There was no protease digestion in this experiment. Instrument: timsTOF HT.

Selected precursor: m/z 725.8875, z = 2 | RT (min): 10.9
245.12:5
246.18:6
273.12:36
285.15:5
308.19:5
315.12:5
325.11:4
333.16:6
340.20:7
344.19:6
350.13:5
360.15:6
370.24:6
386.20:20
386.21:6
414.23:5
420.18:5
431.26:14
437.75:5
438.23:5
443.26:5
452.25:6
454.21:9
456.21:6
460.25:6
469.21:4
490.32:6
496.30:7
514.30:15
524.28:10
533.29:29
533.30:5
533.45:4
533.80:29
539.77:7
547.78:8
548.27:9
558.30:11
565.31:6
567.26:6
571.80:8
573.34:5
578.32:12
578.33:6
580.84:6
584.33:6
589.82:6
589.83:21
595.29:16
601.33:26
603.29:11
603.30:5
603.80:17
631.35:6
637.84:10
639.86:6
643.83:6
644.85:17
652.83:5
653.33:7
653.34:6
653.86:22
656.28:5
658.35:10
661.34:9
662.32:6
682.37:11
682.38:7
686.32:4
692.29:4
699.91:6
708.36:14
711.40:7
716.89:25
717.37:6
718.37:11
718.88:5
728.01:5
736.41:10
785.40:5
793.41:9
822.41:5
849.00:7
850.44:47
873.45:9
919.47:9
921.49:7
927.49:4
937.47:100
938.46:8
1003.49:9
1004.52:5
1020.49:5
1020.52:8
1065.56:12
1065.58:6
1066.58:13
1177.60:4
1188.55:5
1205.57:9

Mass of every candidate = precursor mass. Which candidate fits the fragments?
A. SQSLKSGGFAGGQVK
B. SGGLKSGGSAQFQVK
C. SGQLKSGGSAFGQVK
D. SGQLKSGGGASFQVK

Answer: C

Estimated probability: 99%
Annotated peaks: y2 at 246.18, b3 at 273.12, internal FGQ at 333.16, b4 at 386.20, y4-NH3 at 414.23, y4 at 431.26, b5-H2O at 496.30, b5 at 514.30, y11-H2O^2+ at 524.28, y11^2+ at 533.29, a6 at 573.34, y5 at 578.33, y12^2+ at 589.83, b6 at 601.33, b13^2+ at 603.30, b14-H2O^2+ at 643.83, y13-H2O^2+ at 644.85, b14^2+ at 652.83, b14^2+ M+1 at 653.34, y13^2+ at 653.86, b7 at 658.35, y14^2+ at 682.37, precursor-H2O^2+ at 716.89, precursor-NH3^2+ at 717.37, y7 at 736.41, y8 at 793.41, y9 at 850.44, b10 at 873.45, y10-H2O at 919.47, y10 at 937.47, b11-NH3 at 1003.49, b11 at 1020.52, y11 at 1065.56, a13 at 1177.60, b13-NH3 at 1188.55, b13 at 1205.57